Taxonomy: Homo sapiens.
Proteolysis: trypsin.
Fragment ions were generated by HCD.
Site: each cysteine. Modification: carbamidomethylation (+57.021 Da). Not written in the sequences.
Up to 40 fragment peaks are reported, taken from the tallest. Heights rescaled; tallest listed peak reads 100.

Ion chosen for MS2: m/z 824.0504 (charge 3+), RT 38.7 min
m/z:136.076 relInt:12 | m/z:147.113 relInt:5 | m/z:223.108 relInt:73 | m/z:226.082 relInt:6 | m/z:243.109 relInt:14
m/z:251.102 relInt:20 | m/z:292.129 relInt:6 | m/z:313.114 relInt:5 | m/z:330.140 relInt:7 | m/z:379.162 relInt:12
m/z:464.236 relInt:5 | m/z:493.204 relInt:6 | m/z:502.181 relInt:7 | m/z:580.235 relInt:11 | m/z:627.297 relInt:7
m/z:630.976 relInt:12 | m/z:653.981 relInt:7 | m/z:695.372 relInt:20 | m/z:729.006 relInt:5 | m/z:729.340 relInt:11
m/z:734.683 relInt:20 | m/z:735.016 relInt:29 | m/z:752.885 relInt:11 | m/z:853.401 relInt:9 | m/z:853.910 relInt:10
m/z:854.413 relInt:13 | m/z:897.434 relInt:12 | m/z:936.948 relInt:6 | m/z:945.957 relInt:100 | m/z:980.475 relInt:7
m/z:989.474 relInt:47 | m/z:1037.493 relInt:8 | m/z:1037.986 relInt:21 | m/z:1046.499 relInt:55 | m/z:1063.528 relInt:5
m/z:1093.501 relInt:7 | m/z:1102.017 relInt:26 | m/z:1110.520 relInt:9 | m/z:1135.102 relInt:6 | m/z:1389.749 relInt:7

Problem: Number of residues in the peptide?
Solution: 22 residues in total.

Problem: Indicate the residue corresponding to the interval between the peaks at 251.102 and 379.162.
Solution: A gap of 128.060 fits glutamine (Q), residue mass 128.059.

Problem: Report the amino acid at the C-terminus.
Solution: Lysine, K.

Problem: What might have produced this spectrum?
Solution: SYQNSPSSDDGIRPLPEYSTEK (confident)

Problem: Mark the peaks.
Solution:
m/z 136.076: immonium Y
m/z 147.113: y1
m/z 223.108: a2
m/z 243.109: internal-QN
m/z 251.102: b2
m/z 292.129: internal-YQ
m/z 330.140: internal-QNS
m/z 379.162: b3
m/z 464.236: y4
m/z 493.204: b4
m/z 502.181: internal-PSSDD
m/z 580.235: b5
m/z 627.297: y5
m/z 695.372: y12++
m/z 752.885: y13++
m/z 853.401: y7
m/z 853.910: y15++
m/z 854.413: y15++ isotope
m/z 897.434: y16++
m/z 936.948: y17-H2O++
m/z 945.957: y17++
m/z 980.475: y18-H2O++
m/z 989.474: y18++
m/z 1037.493: y19-H2O++
m/z 1037.986: y19-NH3++
m/z 1046.499: y19++
m/z 1063.528: y9
m/z 1102.017: y20-NH3++
m/z 1110.520: y20++
m/z 1389.749: y12